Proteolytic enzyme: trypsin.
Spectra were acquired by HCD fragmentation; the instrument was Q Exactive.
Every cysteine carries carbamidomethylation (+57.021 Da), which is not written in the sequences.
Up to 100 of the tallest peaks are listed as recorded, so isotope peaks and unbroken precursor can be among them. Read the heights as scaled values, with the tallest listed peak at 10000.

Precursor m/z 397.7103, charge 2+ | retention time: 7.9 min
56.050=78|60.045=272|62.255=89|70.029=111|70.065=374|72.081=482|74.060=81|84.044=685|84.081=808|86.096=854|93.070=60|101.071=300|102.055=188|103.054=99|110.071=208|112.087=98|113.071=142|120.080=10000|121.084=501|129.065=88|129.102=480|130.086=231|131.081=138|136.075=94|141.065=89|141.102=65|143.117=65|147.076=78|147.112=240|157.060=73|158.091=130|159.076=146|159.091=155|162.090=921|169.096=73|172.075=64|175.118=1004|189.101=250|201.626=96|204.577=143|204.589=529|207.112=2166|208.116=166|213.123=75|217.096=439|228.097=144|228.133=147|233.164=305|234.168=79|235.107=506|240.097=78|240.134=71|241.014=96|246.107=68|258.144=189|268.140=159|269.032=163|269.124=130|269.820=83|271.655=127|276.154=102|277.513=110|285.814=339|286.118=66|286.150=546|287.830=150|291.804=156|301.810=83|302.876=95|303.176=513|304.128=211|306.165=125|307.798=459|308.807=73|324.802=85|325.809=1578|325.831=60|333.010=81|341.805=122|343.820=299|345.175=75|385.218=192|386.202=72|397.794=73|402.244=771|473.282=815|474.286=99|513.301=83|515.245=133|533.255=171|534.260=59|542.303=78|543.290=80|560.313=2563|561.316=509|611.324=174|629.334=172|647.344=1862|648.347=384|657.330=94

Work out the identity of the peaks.
immonium S = 60.05; immonium V = 72.08; immonium Q-NH3 = 84.04; immonium Q = 101.07; immonium R-NH3 = 112.09; immonium F = 120.08; immonium F isotope = 121.08; int SA-CO = 131.08; int SA-H2O = 141.07; y1-NH3 = 158.09; int SA = 159.08; y1 = 175.12; a2 = 207.11; a2 isotope = 208.12; b2-H2O = 217.10; int SSA-H2O = 228.10; int VQ = 228.13; b2 = 235.11; int SAV-H2O = 240.13; int SSA = 246.11; int SAV = 258.14; y5-H2O 2+ = 271.66; y2-NH3 = 286.15; y2 = 303.18; b3-H2O = 304.13; int SSAV = 345.18; y3-NH3 = 385.22; int SAVQ = 386.20; y3 = 402.24; y4 = 473.28; y4 isotope = 474.29; y5-H2O = 542.30; y5-NH3 = 543.29; y5 = 560.31; y5 isotope = 561.32; y6-H2O = 629.33; y6 = 647.34; y6 isotope = 648.35

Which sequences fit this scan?
- FSSAVQR, very strong

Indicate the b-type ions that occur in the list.
b2.